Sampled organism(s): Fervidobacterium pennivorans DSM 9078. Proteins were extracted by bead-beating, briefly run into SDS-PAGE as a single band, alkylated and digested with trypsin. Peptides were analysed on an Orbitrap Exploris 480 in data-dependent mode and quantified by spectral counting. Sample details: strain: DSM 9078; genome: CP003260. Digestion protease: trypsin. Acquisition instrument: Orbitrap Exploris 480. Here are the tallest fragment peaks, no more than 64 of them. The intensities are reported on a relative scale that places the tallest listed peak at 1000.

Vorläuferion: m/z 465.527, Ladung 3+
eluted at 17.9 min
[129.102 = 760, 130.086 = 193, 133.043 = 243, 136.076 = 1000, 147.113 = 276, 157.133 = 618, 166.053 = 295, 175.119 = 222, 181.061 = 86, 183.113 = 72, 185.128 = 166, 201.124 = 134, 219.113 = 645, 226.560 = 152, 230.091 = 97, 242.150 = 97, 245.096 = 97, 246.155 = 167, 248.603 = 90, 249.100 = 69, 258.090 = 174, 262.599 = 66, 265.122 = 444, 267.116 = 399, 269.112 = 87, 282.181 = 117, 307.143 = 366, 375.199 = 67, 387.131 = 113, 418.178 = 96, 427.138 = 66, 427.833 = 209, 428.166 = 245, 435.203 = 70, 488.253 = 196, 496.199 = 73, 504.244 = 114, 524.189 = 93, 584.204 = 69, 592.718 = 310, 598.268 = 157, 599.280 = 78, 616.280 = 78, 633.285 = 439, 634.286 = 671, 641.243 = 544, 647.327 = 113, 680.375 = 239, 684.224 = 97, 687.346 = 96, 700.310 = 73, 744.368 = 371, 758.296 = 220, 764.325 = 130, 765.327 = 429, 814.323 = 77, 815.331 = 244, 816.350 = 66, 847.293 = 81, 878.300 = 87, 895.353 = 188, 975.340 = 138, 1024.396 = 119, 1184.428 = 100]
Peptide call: IPC[+57.0215]EHC[+57.0215]YQC[+57.0215]K (confidence 0.99)
PTMs: carbamidomethylation on C3, carbamidomethylation on C6 and carbamidomethylation on C9 | Molecular formula: C57H87N17O18S3 | Calculated monoisotopic mass: 1393.5577 Da | Share of listed intensity explained: 40% | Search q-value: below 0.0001 | From protein: Theronine dehydrogenase-like Zn-dependent dehydrogenase (Ferpe_1637, H9UDV2) | Organism: Fervidobacterium pennivorans | Measured neutral mass: 1393.559 Da | Residues whose order the peaks leave open: none
Fragment ions: y1-H2O = 129.102; y1-NH3 = 130.086; imm. C(cam) = 133.043; imm. Y = 136.076; y1 = 147.113; y2 = 307.143; int. PC[+57.0215]E = 387.131; y3-NH3 = 418.178; int. C[+57.0215]EH = 427.138; y9+++ = 427.833; y9+++ iso1 = 428.166; y3 = 435.203; int. PC[+57.0215]EH = 524.189; y8-NH3++ = 584.204; y8++ = 592.718; y4 = 598.268; y9++ = 641.243; int. PC[+57.0215]EHC[+57.0215] = 684.224; y5 = 758.296; y6 = 895.353; y7 = 1024.396; y8 = 1184.428